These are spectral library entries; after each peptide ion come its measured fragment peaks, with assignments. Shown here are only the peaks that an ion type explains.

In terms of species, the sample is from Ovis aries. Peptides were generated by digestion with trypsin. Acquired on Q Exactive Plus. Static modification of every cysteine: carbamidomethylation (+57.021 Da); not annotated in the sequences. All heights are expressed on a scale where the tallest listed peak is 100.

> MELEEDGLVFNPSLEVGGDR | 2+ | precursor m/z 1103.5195
175.1188 20 y1
233.0948 10 a2
243.1335 13 int. EL
261.0902 31 b2
374.1725 14 b3
404.1887 17 y4
503.2607 16 y5
632.2930 11 y6
745.3812 9 y7
804.3040 7 b7
832.4160 8 y8
912.4462 7 y9-NH3
929.4673 86 y9
1026.4926 8 y10-NH3
1043.5118 45 y10
1190.5790 100 y11
1289.6482 57 y12
1402.7303 12 y13
1459.7513 25 y14
1574.7812 20 y15
1832.8639 9 y17
Confidence in the match: very high, 99%

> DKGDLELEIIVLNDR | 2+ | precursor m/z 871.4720
175.1188 62 y1
226.1186 37 b2-H2O
243.1326 14 int. LE
244.1294 19 b2
283.1396 12 b3-H2O
290.1455 12 y2
301.1506 16 b3
398.1664 12 b4-H2O
404.1898 17 y3
416.1768 50 b4
501.2658 17 a5
517.2725 31 y4
529.2615 20 b5
616.3406 47 y5
640.2974 13 b6-H2O
658.3013 24 b6
729.4227 72 y6
771.3868 16 b7
842.5077 65 y7
900.4280 18 b8
971.5520 85 y8
1084.6359 100 y9
1213.6777 77 y10
1326.7639 48 y11
1441.7982 18 y12
1498.8088 79 y13
Confidence in the match: very high, 99%

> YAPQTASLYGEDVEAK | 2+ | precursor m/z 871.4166
129.1022 27 y1-H2O
130.0863 12 y1-NH3
136.0756 34 Y immonium
147.1127 18 y1
198.1236 23 int. PQ-CO
207.1127 18 a2
218.1497 31 y2
226.1184 100 int. PQ
235.1070 8 b2
302.0981 8 int. GED
309.1552 25 int. PQT-H2O
327.1659 40 int. PQT
329.1815 17 y3-H2O
347.1926 18 y3
398.2033 19 int. APQT
446.2604 27 y4
465.1593 11 int. YGED
561.2883 23 y5
690.3276 11 y6
745.3619 13 y14-H2O 2+
747.3501 56 y7
910.4133 61 y8
1023.4971 27 y9
1110.5310 53 y10
1282.6163 71 y12
1410.6754 8 y13
1507.7375 9 y14
Confidence in the match: very high, 99%

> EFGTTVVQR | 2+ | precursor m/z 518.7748
72.0815 43 V immonium
74.0607 30 T immonium
84.0449 33 E-H2O immonium
101.0712 13 Q immonium
102.0553 26 a1
120.0809 97 F immonium
131.0815 32 int. GT-CO
141.0658 15 int. GT-H2O
159.0764 23 int. GT
173.1283 22 int. TV-CO
175.1189 77 y1
201.1235 15 int. TV
249.1231 100 a2
259.1077 48 b2-H2O
286.1502 20 y2-NH3
303.1770 34 y2
385.2189 11 y3-NH3
402.2456 72 y3
501.3145 48 y4
602.3618 55 y5
703.4092 11 y6
760.4298 59 y7
Confidence in the match: very high, 99%

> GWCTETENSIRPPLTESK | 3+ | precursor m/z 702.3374
147.1127 31 y1
159.0912 26 W immonium
203.1020 19 int. TE-CO
216.1135 100 a2
231.0971 25 int. TE
234.0907 19 int. CT-CO
234.1446 66 y2
244.1081 85 b2
262.0853 17 int. CT
345.1787 15 y3-H2O
404.1389 14 b3
464.2342 24 y4
621.3486 15 y11 2+
736.3914 40 y13 2+
771.4240 78 y7
800.9106 28 y14 2+
851.4327 36 y15 2+
927.5240 33 y8
931.4487 45 y16 2+
1127.6400 20 y10
1241.6779 32 y11
1370.7200 24 y12
1471.7720 24 y13
Confidence in the match: very high, 99%

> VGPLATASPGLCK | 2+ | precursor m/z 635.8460
129.1023 44 a2
130.0865 15 y1-NH3
133.0430 16 C(cam) immonium
147.1128 25 y1
254.1493 21 b3
268.1649 24 int. GPL
307.1431 40 y2
339.2022 15 int. GPLA
477.2454 15 y4
574.3010 100 y5
661.3317 39 y6
732.3709 21 y7
833.4171 52 y8
904.4525 55 y9
Confidence in the match: very high, 99%